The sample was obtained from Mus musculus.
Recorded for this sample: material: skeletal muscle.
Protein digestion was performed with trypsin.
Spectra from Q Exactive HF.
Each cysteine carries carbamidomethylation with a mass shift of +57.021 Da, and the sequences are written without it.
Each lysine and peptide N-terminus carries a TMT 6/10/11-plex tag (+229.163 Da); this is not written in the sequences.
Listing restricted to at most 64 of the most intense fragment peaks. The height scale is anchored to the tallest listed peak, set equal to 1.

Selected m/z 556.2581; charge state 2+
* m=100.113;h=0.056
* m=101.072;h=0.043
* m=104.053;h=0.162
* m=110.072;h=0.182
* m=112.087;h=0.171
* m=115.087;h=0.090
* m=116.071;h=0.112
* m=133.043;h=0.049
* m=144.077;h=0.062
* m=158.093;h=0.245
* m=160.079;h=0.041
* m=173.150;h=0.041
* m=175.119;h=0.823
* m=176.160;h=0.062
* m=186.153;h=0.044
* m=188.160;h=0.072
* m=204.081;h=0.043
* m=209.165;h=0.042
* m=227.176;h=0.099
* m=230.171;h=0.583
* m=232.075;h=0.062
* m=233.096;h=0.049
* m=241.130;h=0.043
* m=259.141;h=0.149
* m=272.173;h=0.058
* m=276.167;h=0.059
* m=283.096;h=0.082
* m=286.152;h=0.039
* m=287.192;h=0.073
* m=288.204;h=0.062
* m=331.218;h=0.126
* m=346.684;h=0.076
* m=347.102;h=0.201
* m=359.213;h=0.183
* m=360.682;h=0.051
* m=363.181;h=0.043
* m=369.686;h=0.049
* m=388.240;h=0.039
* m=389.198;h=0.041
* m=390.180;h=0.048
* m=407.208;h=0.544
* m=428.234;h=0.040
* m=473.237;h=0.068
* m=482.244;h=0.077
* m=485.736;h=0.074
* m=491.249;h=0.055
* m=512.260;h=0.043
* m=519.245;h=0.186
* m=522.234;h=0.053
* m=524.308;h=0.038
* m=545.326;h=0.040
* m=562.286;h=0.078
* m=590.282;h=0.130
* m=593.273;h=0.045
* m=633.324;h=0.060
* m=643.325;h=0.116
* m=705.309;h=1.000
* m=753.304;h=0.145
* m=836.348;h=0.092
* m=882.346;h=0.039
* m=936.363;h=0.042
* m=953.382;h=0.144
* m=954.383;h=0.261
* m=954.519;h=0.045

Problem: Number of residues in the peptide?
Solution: The peptide has 7 residues.

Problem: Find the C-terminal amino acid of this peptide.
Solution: Residue: arginine (R).

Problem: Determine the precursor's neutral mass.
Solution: It comes to 1110.502 Da, via (m/z − 1.00728) × 2.

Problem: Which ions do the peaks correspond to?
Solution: b4 705.31; y1 175.12; whole tag 230.17; y3 407.21; y1-NH3 158.09; internal CAD 347.10; b2 519.25; b1 359.21; immonium R-NH3 112.09; immonium M 104.05; y2-NH3 259.14; y6 753.30; b3 590.28; a1 331.22; b5 836.35; a3 562.29; internal CA 232.08; y2 276.17; a2 491.25; y4 522.23; internal MT 233.10; immonium C(cam) 133.04; y3-NH3 390.18; y5 593.27; internal CA-CO 204.08; y3-H2O 389.20

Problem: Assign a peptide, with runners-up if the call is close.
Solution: ECADMTR
Confidence: 0.99

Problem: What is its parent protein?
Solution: Transcription elongation factor A protein-like 3 (Tceal3, Q8R0A5), residues 141 to 147 (shared; other genes: 1).

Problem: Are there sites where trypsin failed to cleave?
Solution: No missed cleavages.

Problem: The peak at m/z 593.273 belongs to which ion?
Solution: m/z 593.273 is identified as y5, representing the last 5 residues (ADMTR), charge 1+.